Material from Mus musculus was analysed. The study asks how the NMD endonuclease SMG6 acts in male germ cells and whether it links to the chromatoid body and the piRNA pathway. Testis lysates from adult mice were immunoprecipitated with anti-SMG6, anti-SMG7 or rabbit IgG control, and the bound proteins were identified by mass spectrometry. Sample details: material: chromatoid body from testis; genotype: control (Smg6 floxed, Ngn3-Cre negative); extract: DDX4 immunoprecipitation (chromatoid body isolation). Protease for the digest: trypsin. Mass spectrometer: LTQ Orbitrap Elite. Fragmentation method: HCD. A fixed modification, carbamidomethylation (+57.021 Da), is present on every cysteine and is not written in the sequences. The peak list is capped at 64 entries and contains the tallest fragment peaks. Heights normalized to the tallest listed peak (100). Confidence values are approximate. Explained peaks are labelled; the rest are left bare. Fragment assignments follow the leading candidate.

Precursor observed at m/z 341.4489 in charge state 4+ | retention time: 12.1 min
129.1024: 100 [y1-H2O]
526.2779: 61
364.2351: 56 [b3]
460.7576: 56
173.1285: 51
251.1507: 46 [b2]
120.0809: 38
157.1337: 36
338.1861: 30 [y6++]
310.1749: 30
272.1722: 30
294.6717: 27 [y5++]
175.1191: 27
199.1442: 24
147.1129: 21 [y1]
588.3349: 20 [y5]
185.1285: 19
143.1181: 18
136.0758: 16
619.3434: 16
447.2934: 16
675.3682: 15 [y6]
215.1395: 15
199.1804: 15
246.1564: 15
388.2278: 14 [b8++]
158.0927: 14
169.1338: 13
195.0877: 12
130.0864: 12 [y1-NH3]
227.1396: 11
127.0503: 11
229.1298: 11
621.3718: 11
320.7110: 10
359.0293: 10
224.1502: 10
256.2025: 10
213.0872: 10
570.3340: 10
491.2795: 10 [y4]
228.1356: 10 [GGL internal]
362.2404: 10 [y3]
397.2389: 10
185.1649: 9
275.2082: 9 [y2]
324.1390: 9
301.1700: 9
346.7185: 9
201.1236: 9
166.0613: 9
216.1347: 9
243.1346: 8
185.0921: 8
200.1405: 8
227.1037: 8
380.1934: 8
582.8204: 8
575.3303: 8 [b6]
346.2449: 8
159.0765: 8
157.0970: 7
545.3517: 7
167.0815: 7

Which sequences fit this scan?
1. IHIPGGLSPESKK, probability 99%
Probable co-eluting peptide: IKIEHPGLSIGDTAKK (5+, m/z 342.20): 346.2449 is y3; 447.2934 is y4; 619.3434 is y6; 621.3718 is b5